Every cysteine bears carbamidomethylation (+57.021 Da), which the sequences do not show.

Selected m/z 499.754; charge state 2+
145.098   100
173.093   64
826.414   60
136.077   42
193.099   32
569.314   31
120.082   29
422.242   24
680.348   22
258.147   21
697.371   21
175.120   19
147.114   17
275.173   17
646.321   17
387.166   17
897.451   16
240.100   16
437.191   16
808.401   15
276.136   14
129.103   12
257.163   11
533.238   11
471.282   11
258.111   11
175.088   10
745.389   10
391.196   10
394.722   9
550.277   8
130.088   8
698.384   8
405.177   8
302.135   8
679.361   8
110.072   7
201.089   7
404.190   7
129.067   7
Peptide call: TAEQFFQK
Confidence: 0.99
Modified residues: none | Elemental formula: C46H67N11O14 | Share of listed intensity explained: 70% | Bonds covered: 7 of 7 | Protein match: Protein kinase C-binding protein NELL2 (NELL2, Q99435) | Species: Homo sapiens
Matched peaks:
F immonium	120.082
y1-H2O	129.103
y1-NH3	130.088
a2	145.098
y1	147.114
b2	173.093
AE internal	201.089
EQ-H2O internal	240.100
y2-H2O	257.163
EQ internal	258.111
y2-NH3	258.147
y2	275.173
QF internal	276.136
b3	302.135
EQF-H2O internal	387.166
EQF internal	405.177
y3	422.242
y4	569.314
y5-NH3	680.348
y5	697.371
y6-H2O	808.401
y6	826.414
y7	897.451

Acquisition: The sample under study is from Homo sapiens. Peptides were fragmented with HCD.